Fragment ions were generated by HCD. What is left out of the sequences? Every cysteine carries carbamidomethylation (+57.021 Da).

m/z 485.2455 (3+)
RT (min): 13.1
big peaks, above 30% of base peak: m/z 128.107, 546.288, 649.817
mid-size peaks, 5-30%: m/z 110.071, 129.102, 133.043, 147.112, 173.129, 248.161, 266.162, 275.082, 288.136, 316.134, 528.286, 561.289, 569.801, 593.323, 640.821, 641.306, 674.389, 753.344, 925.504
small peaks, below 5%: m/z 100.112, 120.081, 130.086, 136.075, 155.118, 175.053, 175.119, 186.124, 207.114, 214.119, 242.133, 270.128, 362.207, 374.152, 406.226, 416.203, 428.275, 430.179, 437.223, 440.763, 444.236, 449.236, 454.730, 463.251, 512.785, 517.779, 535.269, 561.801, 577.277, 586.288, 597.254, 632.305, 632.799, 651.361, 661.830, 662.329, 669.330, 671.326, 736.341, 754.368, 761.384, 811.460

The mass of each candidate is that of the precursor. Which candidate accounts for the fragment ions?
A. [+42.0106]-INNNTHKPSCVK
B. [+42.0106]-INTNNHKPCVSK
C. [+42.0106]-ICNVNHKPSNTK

The answer is C.

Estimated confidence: 0.99
Ions assigned:
- y1, 147.11
- y2, 248.16
- y3, 362.21
- y4, 449.24
- y5, 546.29
- y6, 674.39
- y7²⁺, 406.23
- y8²⁺, 463.25
- y9²⁺, 512.79
- y10²⁺, 569.80
- y11²⁺, 649.82
- b2, 316.13
- b3, 430.18
- b7²⁺, 454.73
- y1-H2O, 129.10
- y1-NH3, 130.09
- y5-H2O, 528.29
- y10-NH3²⁺, 561.29
- y11-H2O²⁺, 640.82
- y11-NH3²⁺, 641.31
- a1, 128.11
- a2, 288.14
- internal NV-CO, 186.12
- internal NV, 214.12
- internal HK, 266.16
- internal CN, 275.08
- internal CNV, 374.15
- imm(H), 110.07
- imm(C(cam)), 133.04